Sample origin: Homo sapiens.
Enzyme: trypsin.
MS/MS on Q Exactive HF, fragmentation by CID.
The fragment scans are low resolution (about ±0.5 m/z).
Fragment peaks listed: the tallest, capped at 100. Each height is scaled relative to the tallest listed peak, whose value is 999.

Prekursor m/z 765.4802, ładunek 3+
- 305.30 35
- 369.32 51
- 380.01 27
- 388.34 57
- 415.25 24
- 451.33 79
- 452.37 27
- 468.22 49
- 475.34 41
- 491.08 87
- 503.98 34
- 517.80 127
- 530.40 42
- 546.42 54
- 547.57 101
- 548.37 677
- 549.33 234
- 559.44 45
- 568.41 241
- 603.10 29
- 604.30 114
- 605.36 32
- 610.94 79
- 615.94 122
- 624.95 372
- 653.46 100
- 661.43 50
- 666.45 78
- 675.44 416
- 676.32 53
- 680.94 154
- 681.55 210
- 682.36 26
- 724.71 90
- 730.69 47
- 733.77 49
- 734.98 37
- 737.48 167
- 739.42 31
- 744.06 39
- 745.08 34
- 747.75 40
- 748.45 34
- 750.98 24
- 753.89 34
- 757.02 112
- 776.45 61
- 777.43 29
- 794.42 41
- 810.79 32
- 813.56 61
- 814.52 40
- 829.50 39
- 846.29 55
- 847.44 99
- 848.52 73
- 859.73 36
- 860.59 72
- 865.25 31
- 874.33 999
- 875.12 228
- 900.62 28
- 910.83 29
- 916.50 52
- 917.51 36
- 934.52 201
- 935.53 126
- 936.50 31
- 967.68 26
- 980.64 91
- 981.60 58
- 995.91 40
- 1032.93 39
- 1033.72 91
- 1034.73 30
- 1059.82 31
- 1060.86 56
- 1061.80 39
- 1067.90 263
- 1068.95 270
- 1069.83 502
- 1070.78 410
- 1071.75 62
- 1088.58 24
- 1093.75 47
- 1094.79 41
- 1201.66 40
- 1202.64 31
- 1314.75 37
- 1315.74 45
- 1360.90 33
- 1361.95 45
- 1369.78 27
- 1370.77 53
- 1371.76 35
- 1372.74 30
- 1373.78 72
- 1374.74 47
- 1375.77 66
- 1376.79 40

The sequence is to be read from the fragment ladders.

The neutral mass of the precursor (m/z 765.4802, 3+) is 2293.419 Da.

The y-ion series, read from the C-terminus, with a start of 19.018 (water plus a proton):
y1 451.33: +432.31 = K(+304.21)
y2 548.37: +97.04 = P
y3 980.64: +432.27 = K(+304.21)
y4 1093.75: +113.11 = L/I
y(n) 1360.90: +267.15 = an open gap
Last y ion to MH+: 933.53 = an open gap

Start at 1.007 (a proton) and follow the b series from the N-terminus:
b2 475.34: +474.33 = a gap that may be A + V, or G + L/I, after taking off the terminal +304.21 (this step gives no order)
b3 604.30: +128.96 = E
b4 675.44: +71.14 = A
b5 776.45: +101.01 = T
b6 847.44: +70.99 = A
b7 934.52: +87.08 = S
b9 1088.58: +154.06 = a gap that may be G + P (this step gives no order)
b10 1201.66: +113.08 = L/I
b11 1314.75: +113.09 = L/I
Interval from the last b ion to the full peptide (MH+ less H2O): 961.67 = an open gap

Partial sequence: {474.33}EATAS{154.06}LLK[TMTpro]PK[TMTpro]. I and L are not distinguished.

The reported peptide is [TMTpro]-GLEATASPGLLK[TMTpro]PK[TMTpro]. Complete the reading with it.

[TMTpro]-GL weighs 474.313, for the gap of 474.33.
PG weighs 154.074, for the gap of 154.06.
Peptide mass: 2293.419 Da (calculated).

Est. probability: 0.99
Peak annotations: 874.33 = b12^2 | 548.37 = y2 | 675.44 = b4 | 549.33 = y2 M+1 | 934.52 = b7 | 680.94 = y7^2 | 935.53 = b7 M+1 | 604.30 = b3 | 547.57 = y4^2 | 847.44 = b6 | 980.64 = y3 | 724.71 = y8^2 | 491.08 = y3^2 | 451.33 = y1 | 776.45 = b5 | 981.60 = y3 M+1 | 676.32 = b4 M+1 | 916.50 = b7-H2O | 1093.75 = y4 | 475.34 = b2 | 1201.66 = b10 | 829.50 = b6-H2O | 1314.75 = b11 | 917.51 = b7-H2O M+1 | 1360.90 = y7 | 605.36 = b3 M+1 | 1202.64 = b10 M+1 | 777.43 = b5 M+1 | 452.37 = y1 M+1 | 1088.58 = b9